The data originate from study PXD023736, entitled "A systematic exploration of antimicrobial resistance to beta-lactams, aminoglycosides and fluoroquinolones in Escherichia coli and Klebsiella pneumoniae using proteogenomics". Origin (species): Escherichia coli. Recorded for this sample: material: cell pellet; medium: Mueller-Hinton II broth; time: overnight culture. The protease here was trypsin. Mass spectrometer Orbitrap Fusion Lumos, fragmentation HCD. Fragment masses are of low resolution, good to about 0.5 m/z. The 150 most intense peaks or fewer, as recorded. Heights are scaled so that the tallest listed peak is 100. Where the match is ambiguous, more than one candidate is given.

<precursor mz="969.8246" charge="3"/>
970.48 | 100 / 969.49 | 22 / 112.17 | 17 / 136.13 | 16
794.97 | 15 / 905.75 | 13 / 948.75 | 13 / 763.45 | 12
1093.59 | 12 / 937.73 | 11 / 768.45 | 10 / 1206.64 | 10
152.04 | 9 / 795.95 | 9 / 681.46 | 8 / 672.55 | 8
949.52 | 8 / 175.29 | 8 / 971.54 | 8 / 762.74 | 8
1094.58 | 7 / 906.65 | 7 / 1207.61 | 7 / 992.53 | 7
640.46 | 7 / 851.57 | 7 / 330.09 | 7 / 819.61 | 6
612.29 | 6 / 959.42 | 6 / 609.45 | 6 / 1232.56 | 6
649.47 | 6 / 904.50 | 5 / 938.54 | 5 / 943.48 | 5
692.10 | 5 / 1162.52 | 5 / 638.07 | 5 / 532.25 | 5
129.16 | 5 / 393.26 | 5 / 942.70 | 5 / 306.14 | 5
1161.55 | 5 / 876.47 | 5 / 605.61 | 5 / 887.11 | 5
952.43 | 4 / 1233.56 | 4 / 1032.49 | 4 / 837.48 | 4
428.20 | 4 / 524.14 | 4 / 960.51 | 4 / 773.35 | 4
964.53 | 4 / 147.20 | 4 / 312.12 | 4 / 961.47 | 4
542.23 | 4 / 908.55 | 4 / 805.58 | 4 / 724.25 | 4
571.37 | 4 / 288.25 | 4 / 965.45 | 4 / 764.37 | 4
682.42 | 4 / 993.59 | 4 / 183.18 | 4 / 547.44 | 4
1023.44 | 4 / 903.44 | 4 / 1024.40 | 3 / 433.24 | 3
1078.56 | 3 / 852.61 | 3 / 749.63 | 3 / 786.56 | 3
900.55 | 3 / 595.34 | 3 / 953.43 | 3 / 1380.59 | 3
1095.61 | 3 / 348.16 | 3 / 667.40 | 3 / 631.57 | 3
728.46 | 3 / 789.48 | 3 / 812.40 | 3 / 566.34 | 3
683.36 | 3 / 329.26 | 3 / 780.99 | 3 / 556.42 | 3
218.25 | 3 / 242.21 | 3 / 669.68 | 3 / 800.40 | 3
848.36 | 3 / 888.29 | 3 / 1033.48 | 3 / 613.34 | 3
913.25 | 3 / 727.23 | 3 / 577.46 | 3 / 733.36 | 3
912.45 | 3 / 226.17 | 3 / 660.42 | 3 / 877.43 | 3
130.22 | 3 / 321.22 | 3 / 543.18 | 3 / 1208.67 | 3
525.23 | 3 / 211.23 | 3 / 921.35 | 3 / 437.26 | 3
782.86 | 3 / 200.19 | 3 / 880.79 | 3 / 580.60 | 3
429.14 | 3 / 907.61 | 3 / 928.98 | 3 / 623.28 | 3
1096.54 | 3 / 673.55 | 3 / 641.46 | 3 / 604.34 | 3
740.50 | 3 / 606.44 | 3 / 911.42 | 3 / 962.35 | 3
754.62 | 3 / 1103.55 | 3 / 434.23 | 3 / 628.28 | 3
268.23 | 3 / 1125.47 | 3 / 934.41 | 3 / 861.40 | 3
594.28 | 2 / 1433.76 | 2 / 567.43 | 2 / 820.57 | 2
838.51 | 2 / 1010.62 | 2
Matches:
#1 ADM[+15.9949]FGDRVDHGGSINILTSHRPSPLAK: confident
Calculated monoisotopic mass: 2906.4457 Da
Matched intensity: 16%
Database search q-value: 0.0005
Protein: Probable dimethyl sulfoxide reductase chain YnfF (ynfF, P77783)
Species: Escherichia coli
Measured neutral mass: 2906.452 Da
Peak assignments: 147.20 y1, 218.25 y2, 428.20 y4, 595.34 y6-NH3, 609.45 b11++, 612.29 y6, 613.34 y6 M+1, 681.46 b13++, 768.45 y7, 794.97 b15++, 851.57 b16++, 943.48 y18++, 992.53 y9, 993.59 y9 M+1, 1023.44 b9, 1093.59 y10, 1094.58 y10 M+1, 1206.64 y11, 1207.61 y11 M+1, 1433.76 y13